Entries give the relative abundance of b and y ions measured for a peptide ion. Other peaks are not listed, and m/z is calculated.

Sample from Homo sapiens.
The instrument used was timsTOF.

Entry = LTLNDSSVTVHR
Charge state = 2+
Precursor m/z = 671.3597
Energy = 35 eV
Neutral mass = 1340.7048
312.178 ... 56.1 <y2>
411.246 ... 66.4 <y3>
512.294 ... 48.6 <y4>
557.293 ... 81.3 <b5>
611.362 ... 52.3 <y5>
644.325 ... 58.9 <b6>
698.394 ... 37.4 <y6>
785.426 ... 100.0 <y7>
900.453 ... 39.3 <y8>
1014.496 ... 100.0 <y9>
1127.580 ... 58.0 <y10>

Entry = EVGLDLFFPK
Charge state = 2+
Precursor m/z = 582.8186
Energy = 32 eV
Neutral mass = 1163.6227
229.118 ... 33.6 <b2>
244.166 ... 30.9 <y2>
286.140 ... 53.3 <b3>
391.234 ... 70.9 <y3>
399.224 ... 30.9 <b4>
538.302 ... 50.6 <y4>
651.386 ... 26.4 <y5>
766.413 ... 100.0 <y6>
879.497 ... 14.8 <y7>
921.472 ... 17.9 <b8>
936.519 ... 27.6 <y8>
1035.587 ... 19.7 <y9>

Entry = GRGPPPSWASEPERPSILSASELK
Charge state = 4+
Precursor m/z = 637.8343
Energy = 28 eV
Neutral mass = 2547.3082
233.132 ... 97.9 <b5²⁺>
453.733 ... 74.2 <b9²⁺>
476.271 ... 33.3 <y4>
547.309 ... 53.8 <y5>
561.770 ... 66.7 <b11²⁺>
649.342 ... 17.0 <b7>
713.899 ... 75.5 <y13²⁺>
778.420 ... 54.4 <y14²⁺>
821.936 ... 64.0 <y15²⁺>
835.421 ... 22.4 <b8>
844.911 ... 100.0 <b16²⁺>
906.458 ... 51.0 <b9>
1426.790 ... 22.4 <y13>

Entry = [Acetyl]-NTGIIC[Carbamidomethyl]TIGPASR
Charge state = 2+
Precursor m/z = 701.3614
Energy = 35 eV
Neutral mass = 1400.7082
258.108 ... 36.4 <b2>
315.130 ... 88.3 <b3>
428.214 ... 33.2 <b4>
430.241 ... 30.0 <y4>
487.262 ... 38.1 <y5>
541.298 ... 95.6 <b5>
600.346 ... 35.6 <y6>
701.329 ... 59.5 <b6>
701.394 ... 54.6 <y7>
802.376 ... 36.0 <b7>
861.425 ... 100.0 <y8>
974.509 ... 58.7 <y9>
1087.593 ... 25.1 <y10>
1144.614 ... 27.1 <y11>

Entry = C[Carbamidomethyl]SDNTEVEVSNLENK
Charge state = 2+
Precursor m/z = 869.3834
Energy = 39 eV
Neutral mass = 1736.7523
261.156 ... 39.0 <y2>
363.097 ... 53.5 <b3>
477.140 ... 16.9 <b4>
503.282 ... 45.3 <y4>
578.188 ... 40.1 <b5>
617.325 ... 29.1 <y5>
704.357 ... 100.0 <y6>
707.230 ... 44.8 <b6>
803.426 ... 44.8 <y7>
806.299 ... 54.6 <b7>
932.468 ... 37.8 <y8>
1031.537 ... 39.5 <y9>
1034.410 ... 23.8 <b9>
1121.442 ... 25.0 <b10>
1160.579 ... 39.0 <y10>
1261.627 ... 80.8 <y11>
1348.568 ... 52.3 <b12>
1477.611 ... 24.4 <b13>

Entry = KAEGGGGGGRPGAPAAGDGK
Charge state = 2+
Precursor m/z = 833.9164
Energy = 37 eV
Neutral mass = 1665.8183
329.182 ... 45.6 <b3>
376.183 ... 70.8 <y4>
443.225 ... 48.5 <b5>
447.220 ... 93.2 <y5>
614.289 ... 54.3 <b8>
615.310 ... 42.7 <y7>
827.412 ... 100.0 <b10>
840.421 ... 67.0 <y10>
1052.523 ... 97.1 <b13>
1149.576 ... 30.1 <b14>
1281.629 ... 73.8 <y16>
1291.650 ... 68.9 <b16>
1338.651 ... 43.7 <y17>
1520.720 ... 77.7 <b19>
1538.731 ... 51.5 <y19>

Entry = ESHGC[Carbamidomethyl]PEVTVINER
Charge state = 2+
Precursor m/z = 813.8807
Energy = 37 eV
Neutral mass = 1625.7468
354.141 ... 61.0 <b3>
411.162 ... 69.9 <b4>
418.204 ... 60.2 <y3>
571.193 ... 57.7 <b5>
630.357 ... 56.1 <y5>
668.246 ... 46.3 <b6>
731.405 ... 38.2 <y6>
797.288 ... 83.7 <b7>
959.516 ... 48.8 <y8>
1056.568 ... 51.2 <y9>
1096.473 ... 100.0 <b10>
1216.599 ... 46.3 <y10>
1273.620 ... 43.9 <y11>
1323.600 ... 43.9 <b12>

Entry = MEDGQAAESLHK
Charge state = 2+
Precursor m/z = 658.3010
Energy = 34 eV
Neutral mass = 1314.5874
561.197 ... 65.2 <b5>
684.367 ... 21.4 <y6>
755.405 ... 37.1 <y7>
883.463 ... 15.2 <y8>
1055.512 ... 100.0 <y10>
1184.554 ... 32.9 <y11>

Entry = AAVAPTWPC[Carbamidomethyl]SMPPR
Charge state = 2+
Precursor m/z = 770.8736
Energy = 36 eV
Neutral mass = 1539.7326
242.150 ... 66.9 <b3>
313.187 ... 92.6 <b4>
369.224 ... 100.0 <y3>
511.287 ... 36.4 <b6>
697.367 ... 43.0 <b7>
747.328 ... 62.0 <y6>
794.420 ... 52.1 <b8>
844.380 ... 48.8 <y7>
1030.460 ... 44.6 <y8>
1131.507 ... 74.4 <y9>
1172.523 ... 52.9 <b11>
1228.560 ... 25.6 <y10>
1269.575 ... 45.5 <b12>
1299.597 ... 30.6 <y11>

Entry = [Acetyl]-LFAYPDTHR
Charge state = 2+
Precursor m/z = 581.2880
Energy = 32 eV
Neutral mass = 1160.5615
303.170 ... 10.4 <b2>
312.178 ... 5.4 <y2>
374.207 ... 32.6 <b3>
413.226 ... 24.0 <y3>
528.253 ... 6.2 <y4>
537.271 ... 4.8 <b4>
625.305 ... 100.0 <y5>
634.324 ... 4.9 <b5>
788.369 ... 23.7 <y6>
859.406 ... 45.5 <y7>
1006.474 ... 9.5 <y8>

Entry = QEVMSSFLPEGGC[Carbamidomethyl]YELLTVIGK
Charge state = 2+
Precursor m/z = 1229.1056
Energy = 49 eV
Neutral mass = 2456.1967
317.218 ... 100.0 <y3>
517.334 ... 80.2 <y5>
575.249 ... 31.4 <b5>
662.281 ... 72.1 <b6>
743.503 ... 57.0 <y7>
809.350 ... 53.5 <b7>
872.545 ... 50.0 <y8>
922.434 ... 45.3 <b8>